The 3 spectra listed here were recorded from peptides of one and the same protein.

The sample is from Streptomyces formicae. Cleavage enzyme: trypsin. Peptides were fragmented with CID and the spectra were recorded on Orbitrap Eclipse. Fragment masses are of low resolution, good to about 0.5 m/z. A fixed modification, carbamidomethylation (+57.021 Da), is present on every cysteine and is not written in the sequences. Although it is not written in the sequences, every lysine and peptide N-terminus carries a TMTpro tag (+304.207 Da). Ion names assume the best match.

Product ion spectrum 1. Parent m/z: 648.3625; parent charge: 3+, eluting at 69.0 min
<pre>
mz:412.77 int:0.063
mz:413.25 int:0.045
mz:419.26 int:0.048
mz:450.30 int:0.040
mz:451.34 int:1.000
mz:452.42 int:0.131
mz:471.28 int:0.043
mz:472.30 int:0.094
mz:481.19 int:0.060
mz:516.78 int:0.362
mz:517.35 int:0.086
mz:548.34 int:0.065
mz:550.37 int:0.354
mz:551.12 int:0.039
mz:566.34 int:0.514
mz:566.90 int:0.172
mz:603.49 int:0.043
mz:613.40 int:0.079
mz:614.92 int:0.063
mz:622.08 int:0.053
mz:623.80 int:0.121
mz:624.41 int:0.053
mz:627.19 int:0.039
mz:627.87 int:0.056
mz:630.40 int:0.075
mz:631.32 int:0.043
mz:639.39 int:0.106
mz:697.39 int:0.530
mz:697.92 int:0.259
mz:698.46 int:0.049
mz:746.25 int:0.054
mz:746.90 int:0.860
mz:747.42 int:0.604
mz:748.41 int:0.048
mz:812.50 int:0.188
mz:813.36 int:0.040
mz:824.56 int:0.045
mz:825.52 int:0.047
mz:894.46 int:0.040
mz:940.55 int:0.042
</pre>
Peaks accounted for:
y1+ +K 451.34
y2+ +V 550.37
y4+ +DF 812.50
b1+ +N 419.26
b3+ +PS 603.49
b8++ 516.78
b9++ +V 566.34
b10++ +D 623.80
b12++ +FV 746.90
b7-H2O++ 472.30
y3+ or b11++ 697.39
y1+ M+1 452.42
y4+ M+1 813.36
Suggested sequence: NPSAETGAVDFVK [99%]

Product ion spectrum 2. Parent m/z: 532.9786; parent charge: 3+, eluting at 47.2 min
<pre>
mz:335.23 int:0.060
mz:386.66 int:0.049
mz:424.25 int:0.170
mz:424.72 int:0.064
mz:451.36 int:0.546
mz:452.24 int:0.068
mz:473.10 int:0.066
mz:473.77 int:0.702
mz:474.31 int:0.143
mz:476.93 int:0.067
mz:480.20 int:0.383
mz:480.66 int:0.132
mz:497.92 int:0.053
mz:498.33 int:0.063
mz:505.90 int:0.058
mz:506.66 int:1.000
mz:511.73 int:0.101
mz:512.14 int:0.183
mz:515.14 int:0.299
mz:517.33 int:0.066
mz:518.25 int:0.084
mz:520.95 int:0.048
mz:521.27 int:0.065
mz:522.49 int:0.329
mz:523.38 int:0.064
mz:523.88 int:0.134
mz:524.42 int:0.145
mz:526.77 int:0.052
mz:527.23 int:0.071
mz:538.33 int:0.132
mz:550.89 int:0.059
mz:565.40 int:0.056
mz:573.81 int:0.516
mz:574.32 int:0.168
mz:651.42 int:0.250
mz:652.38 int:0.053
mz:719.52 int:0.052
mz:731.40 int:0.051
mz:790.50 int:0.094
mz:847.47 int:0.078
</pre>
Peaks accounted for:
y1+ +K 451.36
y2+ +A 522.49
y3+ +E 651.42
b5+ 719.52
b6+ +A 790.50
b7+ +G 847.47
b7++ 424.25
b8++ +V 473.77
b9++ +E 538.33
b10++ +A 573.81
y1+ M+1 452.24
y2+ M+1 523.38
y3+ M+1 652.38
Suggested sequence: ANGATAGVEAK [99%]

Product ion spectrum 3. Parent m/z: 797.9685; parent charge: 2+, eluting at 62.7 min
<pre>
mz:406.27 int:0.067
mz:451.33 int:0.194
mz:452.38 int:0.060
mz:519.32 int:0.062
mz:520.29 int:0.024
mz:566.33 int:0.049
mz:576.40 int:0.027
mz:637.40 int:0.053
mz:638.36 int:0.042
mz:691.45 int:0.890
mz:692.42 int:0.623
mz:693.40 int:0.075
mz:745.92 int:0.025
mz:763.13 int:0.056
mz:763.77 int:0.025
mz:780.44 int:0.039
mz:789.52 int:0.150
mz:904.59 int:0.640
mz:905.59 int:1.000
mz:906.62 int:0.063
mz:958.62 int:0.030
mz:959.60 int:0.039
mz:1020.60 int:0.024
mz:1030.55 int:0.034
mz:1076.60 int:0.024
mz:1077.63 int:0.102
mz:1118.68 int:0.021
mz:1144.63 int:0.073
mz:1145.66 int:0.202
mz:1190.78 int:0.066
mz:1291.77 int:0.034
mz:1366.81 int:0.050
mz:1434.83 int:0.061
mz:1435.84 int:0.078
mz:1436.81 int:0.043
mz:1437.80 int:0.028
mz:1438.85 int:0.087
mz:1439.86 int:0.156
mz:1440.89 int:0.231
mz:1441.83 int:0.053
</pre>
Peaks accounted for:
y1+ +K 451.33
y2+ +D 566.33
y3+ +A 637.40
y6+ +PGL 904.59
y8+ +GD 1076.60
b1+ +T 406.27
b2+ +I 519.32
b3+ +G 576.40
b4+ +D 691.45
b7+ +PGL 958.62
b9+ +AD 1144.63
y1+ M+1 452.38
b2+ M+1 520.29
Suggested sequence: TIGDPGLADK [99%]

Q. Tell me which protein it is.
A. Outer membrane stress sensor protease DegS (KY5_2774, A0A291Q840).

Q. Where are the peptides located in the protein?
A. NPSAETGAVDFVK (174-186), TIGDPGLADK (487-496), ANGATAGVEAK (1045-1055).

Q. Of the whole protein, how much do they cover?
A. Coverage = 34/1094 residues = 3%.